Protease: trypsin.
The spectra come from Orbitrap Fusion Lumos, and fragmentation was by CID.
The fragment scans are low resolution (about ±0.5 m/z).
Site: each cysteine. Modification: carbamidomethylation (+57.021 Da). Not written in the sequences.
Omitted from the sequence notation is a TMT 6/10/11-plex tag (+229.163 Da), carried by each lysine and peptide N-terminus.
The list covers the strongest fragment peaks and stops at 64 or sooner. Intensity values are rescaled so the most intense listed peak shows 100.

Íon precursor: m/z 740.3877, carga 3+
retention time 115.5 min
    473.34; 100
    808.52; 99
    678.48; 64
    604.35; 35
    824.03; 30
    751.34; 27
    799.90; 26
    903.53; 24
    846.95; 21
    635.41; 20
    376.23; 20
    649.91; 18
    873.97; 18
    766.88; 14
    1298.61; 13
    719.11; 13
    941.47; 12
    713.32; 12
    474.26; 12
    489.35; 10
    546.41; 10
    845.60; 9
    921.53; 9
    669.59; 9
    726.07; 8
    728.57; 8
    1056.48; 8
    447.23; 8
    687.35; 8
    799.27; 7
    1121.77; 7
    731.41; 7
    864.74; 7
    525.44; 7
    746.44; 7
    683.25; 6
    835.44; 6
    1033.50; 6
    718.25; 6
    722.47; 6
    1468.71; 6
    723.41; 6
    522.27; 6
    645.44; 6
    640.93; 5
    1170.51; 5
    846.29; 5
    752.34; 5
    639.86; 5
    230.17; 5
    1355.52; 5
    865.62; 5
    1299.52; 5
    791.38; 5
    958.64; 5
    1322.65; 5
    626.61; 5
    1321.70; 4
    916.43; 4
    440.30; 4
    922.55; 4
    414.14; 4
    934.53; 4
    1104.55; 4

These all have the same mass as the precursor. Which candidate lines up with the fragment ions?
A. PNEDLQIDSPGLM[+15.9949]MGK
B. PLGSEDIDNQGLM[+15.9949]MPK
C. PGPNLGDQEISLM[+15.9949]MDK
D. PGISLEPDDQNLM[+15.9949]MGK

Final answer: B, PLGSEDIDNQGLM[+15.9949]MPK. Compare the matched b and y ions: 3 for A, 16 for B, 1 for C and 2 for D.

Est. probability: 98%
Peak annotations:
mz,ion
376.23,y(1)
440.30,b(2)
473.34,y(2)
474.26,y(2) 13C
525.44,y(7)(2+)
604.35,y(3)
639.86,y(9)(2+)
640.93,b(10)-H2O(2+)
649.91,b(10)(2+)
669.59,b(11)-H2O(2+)
678.48,b(11)(2+)
687.35,y(10)-H2O(2+)
713.32,b(5)
726.07,b(12)-H2O(2+)
751.34,y(4)
752.34,y(4) 13C
808.52,b(13)(2+)
873.97,b(14)(2+)
903.53,y(6)-H2O
921.53,y(6)
941.47,b(7)
1056.48,b(8)
1170.51,b(9)
1298.61,b(10)
1299.52,b(10) 13C
1355.52,b(11)
1468.71,b(12)